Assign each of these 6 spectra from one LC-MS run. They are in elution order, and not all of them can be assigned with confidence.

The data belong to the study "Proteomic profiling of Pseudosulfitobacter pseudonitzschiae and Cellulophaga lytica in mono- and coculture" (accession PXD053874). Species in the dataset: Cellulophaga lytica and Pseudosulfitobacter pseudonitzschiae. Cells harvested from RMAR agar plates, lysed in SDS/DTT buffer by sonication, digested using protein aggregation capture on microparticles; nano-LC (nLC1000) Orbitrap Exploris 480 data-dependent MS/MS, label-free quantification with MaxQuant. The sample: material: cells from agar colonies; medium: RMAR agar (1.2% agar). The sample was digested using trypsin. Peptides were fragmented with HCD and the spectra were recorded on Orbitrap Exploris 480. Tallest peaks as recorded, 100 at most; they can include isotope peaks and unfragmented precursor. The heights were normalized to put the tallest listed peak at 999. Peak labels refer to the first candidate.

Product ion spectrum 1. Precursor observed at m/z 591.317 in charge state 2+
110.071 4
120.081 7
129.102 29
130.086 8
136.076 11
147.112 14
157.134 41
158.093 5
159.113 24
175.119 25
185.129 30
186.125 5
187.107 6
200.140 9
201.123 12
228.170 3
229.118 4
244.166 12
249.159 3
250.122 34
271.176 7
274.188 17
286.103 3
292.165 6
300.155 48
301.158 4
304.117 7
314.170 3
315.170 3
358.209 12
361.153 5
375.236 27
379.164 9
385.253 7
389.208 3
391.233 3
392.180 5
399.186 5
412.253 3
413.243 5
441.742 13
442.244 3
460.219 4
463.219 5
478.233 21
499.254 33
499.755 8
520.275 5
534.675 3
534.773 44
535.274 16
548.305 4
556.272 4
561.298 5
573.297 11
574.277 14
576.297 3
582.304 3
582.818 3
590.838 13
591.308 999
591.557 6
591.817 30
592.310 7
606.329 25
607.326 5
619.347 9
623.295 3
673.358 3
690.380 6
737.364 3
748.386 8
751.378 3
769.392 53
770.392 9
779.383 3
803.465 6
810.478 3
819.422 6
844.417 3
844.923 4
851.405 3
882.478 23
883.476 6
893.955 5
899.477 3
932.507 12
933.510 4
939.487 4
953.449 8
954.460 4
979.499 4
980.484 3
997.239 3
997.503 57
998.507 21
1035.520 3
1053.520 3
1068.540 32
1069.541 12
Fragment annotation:
ion	m/z
y1	147.112
y2	250.122
y3	379.164
y4	478.233
y5	606.329
y6	769.392
y7	882.478
y7++	441.742
y8	997.503
y8++	499.254
y9	1068.540
y9++	534.773
b2	185.129
b3	300.155
b4	413.243
b5	576.297
b7	803.465
b8	932.507
b9	1035.520
y1-H2O	129.102
y1-NH3	130.086
y3-H2O	361.153
y4-H2O	460.219
y6-H2O	751.378
y8-H2O	979.499
y8-NH3	980.484
a2	157.134
a5	548.305
parent-H2O++	582.304
DL-CO internal	201.123
KV internal	228.170
DL internal	229.118
YK internal	292.165
YKV internal	391.233
DLY internal	392.180
ADLY internal	463.219
DLYK internal	520.275
Imm-Y	136.076
b3 isotope	301.158
y7++ isotope	442.244
y8++ isotope	499.755
y9++ isotope	535.274
y6 isotope	770.392
y7 isotope	883.476
b8 isotope	933.510
y8 isotope	998.507
y9 isotope	1069.541
Potential peptides:
#1 LADLYKVECK | 90%

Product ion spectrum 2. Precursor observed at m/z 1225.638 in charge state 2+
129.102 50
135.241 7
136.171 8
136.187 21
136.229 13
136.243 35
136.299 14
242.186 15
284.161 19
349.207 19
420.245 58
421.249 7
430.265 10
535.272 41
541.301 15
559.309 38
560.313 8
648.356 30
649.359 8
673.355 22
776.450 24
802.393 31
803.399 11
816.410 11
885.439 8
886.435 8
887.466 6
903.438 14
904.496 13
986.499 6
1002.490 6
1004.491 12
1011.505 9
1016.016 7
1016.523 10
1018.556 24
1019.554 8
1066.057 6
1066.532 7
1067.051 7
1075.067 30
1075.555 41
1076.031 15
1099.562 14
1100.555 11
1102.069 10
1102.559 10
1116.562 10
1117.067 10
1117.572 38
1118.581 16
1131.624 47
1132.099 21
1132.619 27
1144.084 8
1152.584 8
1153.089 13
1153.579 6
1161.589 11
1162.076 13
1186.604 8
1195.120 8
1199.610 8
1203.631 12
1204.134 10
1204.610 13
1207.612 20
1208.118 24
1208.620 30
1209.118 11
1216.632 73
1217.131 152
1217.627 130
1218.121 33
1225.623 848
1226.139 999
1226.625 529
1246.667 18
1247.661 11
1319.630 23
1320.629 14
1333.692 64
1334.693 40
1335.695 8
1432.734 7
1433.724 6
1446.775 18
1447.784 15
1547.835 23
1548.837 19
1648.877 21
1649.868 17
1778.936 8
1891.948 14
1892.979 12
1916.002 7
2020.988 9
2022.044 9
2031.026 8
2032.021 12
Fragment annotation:
ion	m/z
y3	349.207
y4	420.245
y5	535.272
y6	648.356
y7	776.450
y9	1018.556
y10	1131.624
y18	2032.021
y18++	1016.523
y1-H2O	129.102
b3-H2O	284.161
y4 isotope	421.249
y6 isotope	649.359
y9 isotope	1019.554
y10 isotope	1132.619
Potential peptides:
#1 STINEQEGTIENLNQKLDATTK with an M+3 precursor | 50%
#2 STINEQEGTIEN(+0.98)LNQKLDATTK with an M+2 precursor | 25%
#3 STIN(+0.98)EQEGTIENLNQKLDATTK with an M+2 precursor | 15%
Either deamidation, or the instrument picked a heavier isotope.

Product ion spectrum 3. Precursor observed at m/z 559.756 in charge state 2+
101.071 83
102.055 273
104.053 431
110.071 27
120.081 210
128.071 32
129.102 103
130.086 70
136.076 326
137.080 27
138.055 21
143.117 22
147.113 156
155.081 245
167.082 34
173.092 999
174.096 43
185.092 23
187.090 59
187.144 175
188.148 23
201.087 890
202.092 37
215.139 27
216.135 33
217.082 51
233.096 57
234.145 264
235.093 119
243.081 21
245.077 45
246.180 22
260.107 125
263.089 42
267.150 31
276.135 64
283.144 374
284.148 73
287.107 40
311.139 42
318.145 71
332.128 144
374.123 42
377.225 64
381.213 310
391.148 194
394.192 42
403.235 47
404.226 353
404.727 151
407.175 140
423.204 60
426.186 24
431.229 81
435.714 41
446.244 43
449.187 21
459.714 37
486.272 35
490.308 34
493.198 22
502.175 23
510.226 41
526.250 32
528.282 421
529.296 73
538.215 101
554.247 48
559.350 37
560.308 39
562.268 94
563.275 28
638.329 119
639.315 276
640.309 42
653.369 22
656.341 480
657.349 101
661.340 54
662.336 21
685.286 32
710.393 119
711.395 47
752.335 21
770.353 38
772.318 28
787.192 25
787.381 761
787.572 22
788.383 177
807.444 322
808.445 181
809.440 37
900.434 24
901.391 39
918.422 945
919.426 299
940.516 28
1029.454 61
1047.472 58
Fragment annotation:
ion	m/z
y1	147.113
y2	234.145
y3	381.213
y4	528.282
y5	656.341
y6	787.381
y6++	394.192
y7	918.422
y7++	459.714
y8	1047.472
b2	201.087
b3	332.128
y1-H2O	129.102
y1-NH3	130.086
y2-H2O	216.135
y5-H2O	638.329
y5-NH3	639.315
y6-NH3	770.353
y7-NH3	901.391
y8-H2O	1029.454
a2	173.092
MM-CO internal	235.093
MQ internal	260.107
MM internal	263.089
QF internal	276.135
MMQ internal	391.148
MQF internal	407.175
QFF internal	423.204
MMQF internal	538.215
MQFF internal	554.247
Imm-Q	101.071
Imm-E	102.055
Imm-M	104.053
Imm-F	120.081
a2 isotope	174.096
b2 isotope	202.092
y5 isotope	657.349
y6 isotope	788.383
y7 isotope	919.426
Potential peptides:
#1 AEMMQFFSK | 99%

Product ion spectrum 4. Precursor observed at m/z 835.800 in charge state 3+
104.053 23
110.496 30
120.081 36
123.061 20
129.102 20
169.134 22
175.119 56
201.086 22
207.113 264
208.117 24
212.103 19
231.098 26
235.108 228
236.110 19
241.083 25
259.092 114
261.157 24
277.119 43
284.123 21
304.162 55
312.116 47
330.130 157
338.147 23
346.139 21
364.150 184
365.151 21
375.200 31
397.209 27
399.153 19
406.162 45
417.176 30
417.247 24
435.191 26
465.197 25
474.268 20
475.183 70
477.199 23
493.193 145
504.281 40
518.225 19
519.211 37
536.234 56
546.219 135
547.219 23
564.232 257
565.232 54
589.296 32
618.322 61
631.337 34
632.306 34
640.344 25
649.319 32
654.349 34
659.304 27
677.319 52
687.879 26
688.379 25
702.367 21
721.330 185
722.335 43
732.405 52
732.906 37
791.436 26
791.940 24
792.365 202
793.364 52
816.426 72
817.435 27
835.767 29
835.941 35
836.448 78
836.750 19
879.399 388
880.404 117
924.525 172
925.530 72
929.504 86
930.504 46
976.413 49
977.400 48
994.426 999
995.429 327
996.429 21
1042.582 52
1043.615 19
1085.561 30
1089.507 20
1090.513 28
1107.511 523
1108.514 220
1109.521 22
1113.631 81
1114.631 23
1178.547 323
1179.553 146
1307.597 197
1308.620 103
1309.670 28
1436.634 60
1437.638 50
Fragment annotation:
ion	m/z
y2	261.157
y3	375.200
y4	474.268
y5	589.296
y7	816.426
y8	929.504
y10	1113.631
y15++	791.436
b9	924.525
b13++	640.344
b15++	732.405
y1-H2O	129.102
b13-H2O++	631.337
b14-H2O++	687.879
b14-H2O++ isotope	688.379
b15++ isotope	732.906
y15++ isotope	791.940
y7 isotope	817.435
b9 isotope	925.530
y8 isotope	930.504
y10 isotope	1114.631
Potential peptides:
#1 SSNAIRVPVPNGSLAILNLDVNNK | 90%

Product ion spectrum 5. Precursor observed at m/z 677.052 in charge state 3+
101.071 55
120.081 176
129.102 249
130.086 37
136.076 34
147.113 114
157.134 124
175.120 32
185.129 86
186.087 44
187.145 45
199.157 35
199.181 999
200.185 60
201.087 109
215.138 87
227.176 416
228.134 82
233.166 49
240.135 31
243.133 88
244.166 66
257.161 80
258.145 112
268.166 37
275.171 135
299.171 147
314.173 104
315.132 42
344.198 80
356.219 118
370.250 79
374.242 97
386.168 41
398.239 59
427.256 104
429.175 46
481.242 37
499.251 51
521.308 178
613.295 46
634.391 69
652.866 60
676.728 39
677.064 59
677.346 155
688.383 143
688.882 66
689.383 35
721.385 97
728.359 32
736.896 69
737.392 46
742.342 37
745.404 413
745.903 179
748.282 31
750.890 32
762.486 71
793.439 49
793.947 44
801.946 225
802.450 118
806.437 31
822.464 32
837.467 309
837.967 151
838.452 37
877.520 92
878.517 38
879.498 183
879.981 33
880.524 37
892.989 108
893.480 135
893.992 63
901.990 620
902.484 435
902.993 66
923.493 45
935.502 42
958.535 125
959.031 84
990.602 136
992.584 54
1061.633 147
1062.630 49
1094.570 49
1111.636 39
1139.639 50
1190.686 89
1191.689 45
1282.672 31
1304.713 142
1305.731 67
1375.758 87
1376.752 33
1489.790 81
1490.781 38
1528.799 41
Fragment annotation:
ion	m/z
y1	147.113
y2	275.171
y3	374.242
y4	521.308
y5	634.391
y6	762.486
y7	877.520
y8	990.602
y9	1061.633
y10	1190.686
y11	1304.713
y11++	652.866
y12	1375.758
y12++	688.383
y13	1489.790
y13++	745.404
y14++	801.946
y15++	837.467
y16++	901.990
y17++	958.535
b2	227.176
b3	356.219
b4	427.256
y1-H2O	129.102
y1-NH3	130.086
y2-H2O	257.161
y2-NH3	258.145
y13-NH3++	736.896
y14-NH3++	793.439
y16-H2O++	892.989
y16-NH3++	893.480
a2	199.181
AI-CO internal	157.134
AI internal	185.129
NA internal	186.087
EA internal	201.087
IE-CO internal	215.138
IN internal	228.134
IE internal	243.133
AIN internal	299.171
IEA internal	314.173
ANE internal	315.132
ANEA internal	386.168
NANE internal	429.175
Imm-Q	101.071
Imm-F	120.081
a2 isotope	200.185
y12++ isotope	688.882
y12++ 2nd isotope	689.383
y13-NH3++ isotope	737.392
y13++ isotope	745.903
y14-NH3++ isotope	793.947
y14++ isotope	802.450
y15++ isotope	837.967
y7 isotope	878.517
y16++ isotope	902.484
y16++ 2nd isotope	902.993
y17++ isotope	959.031
y9 isotope	1062.630
y10 isotope	1191.689
y12 isotope	1376.752
y13 isotope	1490.781
Potential peptides:
#1 IIEAINANEALDKIFVQK | 99%

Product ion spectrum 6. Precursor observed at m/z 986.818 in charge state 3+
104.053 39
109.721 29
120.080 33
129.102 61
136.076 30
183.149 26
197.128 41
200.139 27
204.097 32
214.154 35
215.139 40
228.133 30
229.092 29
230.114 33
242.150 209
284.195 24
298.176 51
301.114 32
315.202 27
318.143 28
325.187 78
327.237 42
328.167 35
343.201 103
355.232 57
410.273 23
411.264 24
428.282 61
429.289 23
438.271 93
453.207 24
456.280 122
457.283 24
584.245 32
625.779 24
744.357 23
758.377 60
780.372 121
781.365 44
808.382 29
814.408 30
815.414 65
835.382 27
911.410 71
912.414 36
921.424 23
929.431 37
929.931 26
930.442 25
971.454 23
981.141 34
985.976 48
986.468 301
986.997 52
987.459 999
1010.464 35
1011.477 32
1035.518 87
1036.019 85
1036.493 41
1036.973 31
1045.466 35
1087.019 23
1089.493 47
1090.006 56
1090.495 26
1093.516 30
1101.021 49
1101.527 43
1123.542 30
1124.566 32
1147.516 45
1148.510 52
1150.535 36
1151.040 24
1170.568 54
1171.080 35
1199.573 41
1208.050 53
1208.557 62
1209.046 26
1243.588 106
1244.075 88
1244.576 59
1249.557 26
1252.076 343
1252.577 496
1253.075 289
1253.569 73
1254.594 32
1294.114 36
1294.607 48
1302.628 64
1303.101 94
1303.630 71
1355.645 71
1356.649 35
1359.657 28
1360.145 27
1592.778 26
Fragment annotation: none
Potential peptides: no confident match